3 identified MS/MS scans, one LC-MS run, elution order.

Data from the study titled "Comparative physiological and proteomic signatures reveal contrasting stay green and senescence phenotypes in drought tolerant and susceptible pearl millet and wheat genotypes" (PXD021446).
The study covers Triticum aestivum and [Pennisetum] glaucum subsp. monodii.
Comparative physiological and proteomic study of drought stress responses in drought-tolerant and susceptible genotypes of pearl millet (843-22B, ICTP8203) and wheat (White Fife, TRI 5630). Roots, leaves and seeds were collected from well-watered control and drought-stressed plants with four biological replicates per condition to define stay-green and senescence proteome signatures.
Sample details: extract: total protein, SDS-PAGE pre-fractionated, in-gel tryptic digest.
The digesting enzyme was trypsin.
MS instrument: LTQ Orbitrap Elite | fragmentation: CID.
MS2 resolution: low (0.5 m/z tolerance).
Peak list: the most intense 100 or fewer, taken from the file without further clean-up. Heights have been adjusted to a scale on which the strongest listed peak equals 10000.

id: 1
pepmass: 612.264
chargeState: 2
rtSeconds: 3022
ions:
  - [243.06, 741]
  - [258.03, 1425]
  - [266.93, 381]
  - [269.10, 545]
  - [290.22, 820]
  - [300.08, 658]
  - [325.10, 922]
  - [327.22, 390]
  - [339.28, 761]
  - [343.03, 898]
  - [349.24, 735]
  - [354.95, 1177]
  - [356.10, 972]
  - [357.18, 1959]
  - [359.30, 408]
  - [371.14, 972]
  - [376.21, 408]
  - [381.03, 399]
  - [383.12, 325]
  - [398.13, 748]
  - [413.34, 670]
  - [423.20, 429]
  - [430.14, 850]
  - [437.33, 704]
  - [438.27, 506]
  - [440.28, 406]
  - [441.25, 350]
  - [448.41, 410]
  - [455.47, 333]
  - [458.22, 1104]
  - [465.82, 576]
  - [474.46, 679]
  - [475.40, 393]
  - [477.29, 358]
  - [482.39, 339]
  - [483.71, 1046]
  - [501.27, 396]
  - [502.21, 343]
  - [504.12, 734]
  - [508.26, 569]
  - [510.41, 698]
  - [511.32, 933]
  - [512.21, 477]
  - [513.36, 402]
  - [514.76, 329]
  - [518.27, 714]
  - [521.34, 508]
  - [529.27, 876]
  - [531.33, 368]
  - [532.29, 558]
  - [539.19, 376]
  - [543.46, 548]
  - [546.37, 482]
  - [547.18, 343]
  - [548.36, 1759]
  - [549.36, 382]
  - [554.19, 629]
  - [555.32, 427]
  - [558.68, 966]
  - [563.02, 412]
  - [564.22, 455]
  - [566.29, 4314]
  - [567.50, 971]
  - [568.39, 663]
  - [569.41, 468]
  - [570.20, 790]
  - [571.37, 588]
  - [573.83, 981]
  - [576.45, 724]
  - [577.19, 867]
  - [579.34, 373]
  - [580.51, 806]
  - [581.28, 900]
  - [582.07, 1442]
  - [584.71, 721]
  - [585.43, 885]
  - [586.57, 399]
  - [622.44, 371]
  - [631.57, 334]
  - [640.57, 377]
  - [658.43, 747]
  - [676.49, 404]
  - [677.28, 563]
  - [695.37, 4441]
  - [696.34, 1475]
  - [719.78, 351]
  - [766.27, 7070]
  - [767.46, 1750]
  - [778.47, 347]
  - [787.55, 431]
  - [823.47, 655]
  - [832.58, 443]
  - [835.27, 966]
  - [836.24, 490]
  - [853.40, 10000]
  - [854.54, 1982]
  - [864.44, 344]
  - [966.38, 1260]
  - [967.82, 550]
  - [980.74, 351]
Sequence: AGELSAEEM[+15.9949]DR
Probability: 0.99
Intensity explained: 48%; Cleavages seen: 8 of 10; Order not shown by the fragments: E8-M9, D10-R11
Matched peaks: 290.22 y2; 566.29 y4; 695.37 y5; 766.27 y6; 853.40 y7; 966.38 y8; 483.71 y8^2; 548.36 y9^2; 577.19 y10^2; 258.03 b3; 371.14 b4; 458.22 b5; 529.27 b6; 677.28 y5-H2O; 835.27 y7-H2O; 440.28 b5-H2O; 511.32 b6-H2O; 696.34 y5 isotope; 767.46 y6 isotope; 854.54 y7 isotope

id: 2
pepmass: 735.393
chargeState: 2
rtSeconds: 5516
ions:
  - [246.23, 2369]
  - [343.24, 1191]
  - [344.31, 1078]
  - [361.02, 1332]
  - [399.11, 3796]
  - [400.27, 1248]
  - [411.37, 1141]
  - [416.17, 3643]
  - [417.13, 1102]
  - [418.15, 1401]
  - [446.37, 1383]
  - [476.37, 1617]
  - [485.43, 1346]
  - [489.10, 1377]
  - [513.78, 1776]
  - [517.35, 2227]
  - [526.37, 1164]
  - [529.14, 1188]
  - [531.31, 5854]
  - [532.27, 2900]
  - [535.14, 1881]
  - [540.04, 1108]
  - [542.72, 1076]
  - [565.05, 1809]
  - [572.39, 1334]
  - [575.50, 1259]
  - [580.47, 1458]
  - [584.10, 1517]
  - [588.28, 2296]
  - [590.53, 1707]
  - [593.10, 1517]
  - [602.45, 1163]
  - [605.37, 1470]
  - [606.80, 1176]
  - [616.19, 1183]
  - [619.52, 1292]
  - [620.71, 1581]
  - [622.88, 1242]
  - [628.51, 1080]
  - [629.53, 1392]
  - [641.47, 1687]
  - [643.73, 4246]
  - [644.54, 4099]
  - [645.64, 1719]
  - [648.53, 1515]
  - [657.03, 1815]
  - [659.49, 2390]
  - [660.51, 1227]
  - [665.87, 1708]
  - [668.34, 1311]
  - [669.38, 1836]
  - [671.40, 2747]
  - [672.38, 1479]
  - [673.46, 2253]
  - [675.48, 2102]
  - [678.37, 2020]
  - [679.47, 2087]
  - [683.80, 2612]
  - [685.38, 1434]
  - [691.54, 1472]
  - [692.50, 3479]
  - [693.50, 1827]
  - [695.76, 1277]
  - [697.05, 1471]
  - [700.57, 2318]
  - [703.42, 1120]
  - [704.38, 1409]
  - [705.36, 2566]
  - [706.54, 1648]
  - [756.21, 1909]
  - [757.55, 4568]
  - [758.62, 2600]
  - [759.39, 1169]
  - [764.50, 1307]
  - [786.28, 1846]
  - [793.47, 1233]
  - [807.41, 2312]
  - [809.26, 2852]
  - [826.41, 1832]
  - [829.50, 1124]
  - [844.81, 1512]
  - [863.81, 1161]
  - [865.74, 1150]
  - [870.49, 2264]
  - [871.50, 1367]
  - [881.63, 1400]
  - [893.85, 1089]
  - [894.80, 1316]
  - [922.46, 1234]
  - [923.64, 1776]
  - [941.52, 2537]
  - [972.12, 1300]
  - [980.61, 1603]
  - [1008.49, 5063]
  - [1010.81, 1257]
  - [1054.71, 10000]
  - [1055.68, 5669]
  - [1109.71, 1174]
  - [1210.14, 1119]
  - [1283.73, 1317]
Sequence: WGGDPSIILAVDAR
Probability: 0.99
Intensity explained: 21%; Cleavages seen: 7 of 13; Order not shown by the fragments: G2-D4, P5-I7, A10-V11, A13-R14
Matched peaks: 246.23 y2; 531.31 y5; 757.55 y7; 1054.71 y10; 1283.73 y13; 416.17 b4; 826.41 b8; 1109.71 b11; 343.24 y3-H2O; 417.13 b4 isotope; 758.62 y7 isotope; 1055.68 y10 isotope

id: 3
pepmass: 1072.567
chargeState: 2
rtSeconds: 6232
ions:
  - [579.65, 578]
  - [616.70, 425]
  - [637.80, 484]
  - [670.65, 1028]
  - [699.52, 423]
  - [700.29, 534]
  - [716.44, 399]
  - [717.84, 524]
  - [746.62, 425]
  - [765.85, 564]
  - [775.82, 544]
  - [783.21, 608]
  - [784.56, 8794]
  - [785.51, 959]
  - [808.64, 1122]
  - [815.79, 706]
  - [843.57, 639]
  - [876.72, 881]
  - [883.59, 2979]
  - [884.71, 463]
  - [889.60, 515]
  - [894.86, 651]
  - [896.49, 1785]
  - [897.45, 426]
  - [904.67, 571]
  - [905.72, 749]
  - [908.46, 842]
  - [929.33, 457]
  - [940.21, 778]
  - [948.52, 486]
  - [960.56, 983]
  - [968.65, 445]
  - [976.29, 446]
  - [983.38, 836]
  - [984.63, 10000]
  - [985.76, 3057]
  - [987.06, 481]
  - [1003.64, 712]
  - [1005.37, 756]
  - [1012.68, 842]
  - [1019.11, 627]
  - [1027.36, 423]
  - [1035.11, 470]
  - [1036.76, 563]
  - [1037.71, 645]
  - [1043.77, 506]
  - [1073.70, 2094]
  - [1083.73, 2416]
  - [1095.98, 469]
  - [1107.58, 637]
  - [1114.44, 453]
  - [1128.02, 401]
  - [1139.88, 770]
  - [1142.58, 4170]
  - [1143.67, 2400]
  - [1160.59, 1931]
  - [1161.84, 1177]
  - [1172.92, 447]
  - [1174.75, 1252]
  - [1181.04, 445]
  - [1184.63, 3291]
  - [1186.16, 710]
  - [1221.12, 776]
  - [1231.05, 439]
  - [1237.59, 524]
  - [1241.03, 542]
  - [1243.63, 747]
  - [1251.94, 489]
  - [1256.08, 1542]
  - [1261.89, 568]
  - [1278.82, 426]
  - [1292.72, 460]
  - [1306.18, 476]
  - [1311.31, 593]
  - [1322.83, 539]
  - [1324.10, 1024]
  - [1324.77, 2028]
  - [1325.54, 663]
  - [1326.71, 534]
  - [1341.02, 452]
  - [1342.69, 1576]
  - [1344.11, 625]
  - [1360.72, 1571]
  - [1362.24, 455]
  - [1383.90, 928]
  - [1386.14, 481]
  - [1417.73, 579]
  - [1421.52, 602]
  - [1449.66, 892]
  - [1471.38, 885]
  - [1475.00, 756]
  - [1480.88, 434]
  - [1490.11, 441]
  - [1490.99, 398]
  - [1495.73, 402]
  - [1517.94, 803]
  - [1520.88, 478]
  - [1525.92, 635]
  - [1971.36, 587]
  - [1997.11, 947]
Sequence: DDVPVEYAATVTVNPLTALR
Probability: 0.99
Intensity explained: 47%; Cleavages seen: 8 of 19; Order not shown by the fragments: D1-V3, P4-A8, P15-R20
Matched peaks: 670.65 y6; 784.56 y7; 883.59 y8; 984.63 y9; 1083.73 y10; 1184.63 y11; 908.46 y17^2; 889.60 b8; 960.56 b9; 1160.59 b11; 1360.72 b13; 1142.58 b11-H2O; 1243.63 b12-H2O; 1342.69 b13-H2O; 785.51 y7 isotope; 884.71 y8 isotope; 985.76 y9 isotope; 1143.67 b11-H2O isotope